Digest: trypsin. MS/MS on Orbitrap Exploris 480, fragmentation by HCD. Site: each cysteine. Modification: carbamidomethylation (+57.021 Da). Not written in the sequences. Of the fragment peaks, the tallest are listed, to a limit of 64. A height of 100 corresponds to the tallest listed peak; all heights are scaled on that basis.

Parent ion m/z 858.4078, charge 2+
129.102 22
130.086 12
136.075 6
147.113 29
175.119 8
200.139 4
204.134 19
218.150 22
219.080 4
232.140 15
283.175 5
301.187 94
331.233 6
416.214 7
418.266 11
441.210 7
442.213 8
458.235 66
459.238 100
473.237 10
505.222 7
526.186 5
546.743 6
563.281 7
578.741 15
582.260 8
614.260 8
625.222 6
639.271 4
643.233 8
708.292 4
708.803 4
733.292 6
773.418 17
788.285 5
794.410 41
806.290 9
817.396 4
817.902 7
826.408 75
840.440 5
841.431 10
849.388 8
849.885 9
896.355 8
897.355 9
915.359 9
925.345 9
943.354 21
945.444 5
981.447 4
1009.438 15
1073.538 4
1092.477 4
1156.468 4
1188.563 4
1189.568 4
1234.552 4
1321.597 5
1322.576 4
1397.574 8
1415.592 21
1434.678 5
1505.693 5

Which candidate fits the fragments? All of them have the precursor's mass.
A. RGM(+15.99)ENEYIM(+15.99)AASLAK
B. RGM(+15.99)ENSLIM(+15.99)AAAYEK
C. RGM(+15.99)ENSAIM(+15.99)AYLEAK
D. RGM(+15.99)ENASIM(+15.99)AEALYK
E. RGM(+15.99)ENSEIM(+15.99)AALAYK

A (RGM(+15.99)ENEYIM(+15.99)AASLAK). Match counts for b and y ions: 11 for A, 2 for B, 2 for C, 1 for D and 1 for E.

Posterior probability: 0.99
Fragment assignments:
129.102: y1-H2O
130.086: y1-NH3
136.075: Y immonium
147.113: y1
200.139: y2-H2O
218.150: y2
331.233: y3
418.266: y4
505.222: b8++
578.741: b9++
614.260: b10++
733.292: b6
826.408: precursor-CH4SO++
849.885: precursor-NH3++
896.355: b7
897.355: b7 isotope
945.444: b8-CH4SO
981.447: a8
1009.438: b8
1092.477: b9-CH4SO
1156.468: b9
1234.552: b11-CH4SO
1505.693: b14-CH4SO